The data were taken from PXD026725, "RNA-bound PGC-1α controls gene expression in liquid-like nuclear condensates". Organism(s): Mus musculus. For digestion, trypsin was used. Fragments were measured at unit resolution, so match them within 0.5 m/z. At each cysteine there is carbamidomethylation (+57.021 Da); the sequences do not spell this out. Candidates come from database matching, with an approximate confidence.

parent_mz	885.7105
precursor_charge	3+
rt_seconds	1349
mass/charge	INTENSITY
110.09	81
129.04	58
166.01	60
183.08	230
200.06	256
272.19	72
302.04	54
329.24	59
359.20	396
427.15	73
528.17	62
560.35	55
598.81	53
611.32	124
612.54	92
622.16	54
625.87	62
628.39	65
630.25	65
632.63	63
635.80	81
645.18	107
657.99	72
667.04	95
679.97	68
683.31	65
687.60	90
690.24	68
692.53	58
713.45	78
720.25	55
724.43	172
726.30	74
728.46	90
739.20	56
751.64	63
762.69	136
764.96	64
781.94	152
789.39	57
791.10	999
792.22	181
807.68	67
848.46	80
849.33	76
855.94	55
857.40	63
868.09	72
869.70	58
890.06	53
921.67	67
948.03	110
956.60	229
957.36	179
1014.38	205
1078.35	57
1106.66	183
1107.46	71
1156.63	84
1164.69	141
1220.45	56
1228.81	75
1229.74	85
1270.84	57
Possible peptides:
1) AQEDGQDSEDGPRGGSSEELHDSPR - 99%
Modifications: none
Theoretical neutral mass: 2654.1077 Da
Precursor error: +0.8 ppm
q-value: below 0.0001
Protein: Hepatoma-derived growth factor-related protein 2 (Hdgfl2, Q3UMU9)
Neutral mass: 2654.110 Da
Order not fixed by the main ion series: A1-Q2, Q6-D7, S8-E9, S16-E19, H21-D22, P24-R25
Explained peaks:
110.09  immonium H
183.08  b_2-NH3
200.06  b_2
272.19  y_2
329.24  b_3
359.20  y_3
611.32  y_5
635.80  y_12(2+)
724.43  y_6
726.30  b_7-H2O
762.69  y_14(2+)
781.94  y_15-H2O(2+)
791.10  y_15(2+)
848.46  y_16(2+)
956.60  y_18(2+)
1078.35  y_20(2+)
1106.66  y_21(2+)
1156.63  y_10
1228.81  y_23(2+)
1229.74  b_12